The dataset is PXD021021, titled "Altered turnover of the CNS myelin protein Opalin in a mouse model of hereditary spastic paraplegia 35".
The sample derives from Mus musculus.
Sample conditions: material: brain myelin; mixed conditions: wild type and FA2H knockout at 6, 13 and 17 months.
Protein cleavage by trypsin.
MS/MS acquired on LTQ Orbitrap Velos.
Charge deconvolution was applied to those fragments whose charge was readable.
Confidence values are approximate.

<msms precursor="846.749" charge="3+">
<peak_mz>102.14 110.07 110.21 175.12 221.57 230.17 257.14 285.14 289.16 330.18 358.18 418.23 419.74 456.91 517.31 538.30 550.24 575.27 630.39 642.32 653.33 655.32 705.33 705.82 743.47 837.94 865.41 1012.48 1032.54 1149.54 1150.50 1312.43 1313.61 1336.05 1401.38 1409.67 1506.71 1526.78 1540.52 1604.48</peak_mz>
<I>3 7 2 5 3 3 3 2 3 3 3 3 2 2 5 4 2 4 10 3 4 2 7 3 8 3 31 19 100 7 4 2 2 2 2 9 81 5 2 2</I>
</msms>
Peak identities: immonium H 110.07, y1 175.12, HF-CO internal 257.14, HF internal 285.14, PPY internal 358.18, b2 418.23, b3 517.31, y4 538.30, y9++ 575.27, b4 630.39, y5 653.33, y11++ 705.33, b5 743.47, y7 865.41, y8 1012.48, b7 1032.54, y9 1149.54, y11 1409.67, y12 1506.71, b11 1526.78
Assignment: [+229.1629]-GMVLLC[+71.0371]DPPYHFPDDLSYR, 99%
Modified residues: a TMT 6/10/11-plex tag on the N-terminus and propionamide on C6
Molecular formula: C113[13C]4H173N26[15N]O32S2
Bond coverage: 12 of 18
Protein: Contactin-1 (Cntn1, P12960)
Position in protein: 153-171
Organism: Mus musculus
Order taken from the database: G1-M2, C6-D7, P9-Y10, P13-D14, L16-Y18